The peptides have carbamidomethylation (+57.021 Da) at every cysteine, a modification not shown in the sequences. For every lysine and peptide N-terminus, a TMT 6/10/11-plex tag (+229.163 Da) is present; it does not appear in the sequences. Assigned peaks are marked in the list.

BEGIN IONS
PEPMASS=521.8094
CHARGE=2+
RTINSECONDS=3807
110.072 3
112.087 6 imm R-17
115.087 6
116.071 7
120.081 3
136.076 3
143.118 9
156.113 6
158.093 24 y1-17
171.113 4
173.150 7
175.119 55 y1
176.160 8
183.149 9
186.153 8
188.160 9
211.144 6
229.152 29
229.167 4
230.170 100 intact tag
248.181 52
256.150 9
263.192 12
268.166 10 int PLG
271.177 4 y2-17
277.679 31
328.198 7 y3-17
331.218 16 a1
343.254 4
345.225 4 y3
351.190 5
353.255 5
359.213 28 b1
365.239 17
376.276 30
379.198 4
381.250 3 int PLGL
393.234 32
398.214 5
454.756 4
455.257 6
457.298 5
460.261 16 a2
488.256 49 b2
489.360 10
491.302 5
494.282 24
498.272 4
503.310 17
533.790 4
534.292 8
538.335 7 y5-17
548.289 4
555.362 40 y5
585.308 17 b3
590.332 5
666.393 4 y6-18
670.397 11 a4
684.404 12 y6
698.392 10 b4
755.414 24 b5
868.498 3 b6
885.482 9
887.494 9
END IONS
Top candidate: EEPLGLR
How sure: confident
Formula: C43[13C]4H80N11[15N]O14 | Error: +2.0 ppm | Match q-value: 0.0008 | Measured neutral mass: 1041.604 Da | Residues the ladder does not order: none

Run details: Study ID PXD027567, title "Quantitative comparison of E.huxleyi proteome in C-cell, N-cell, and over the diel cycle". Material from Emiliania huxleyi was analysed. Proteolytic enzyme: trypsin. Spectra were acquired by HCD fragmentation; the instrument was Q Exactive HF.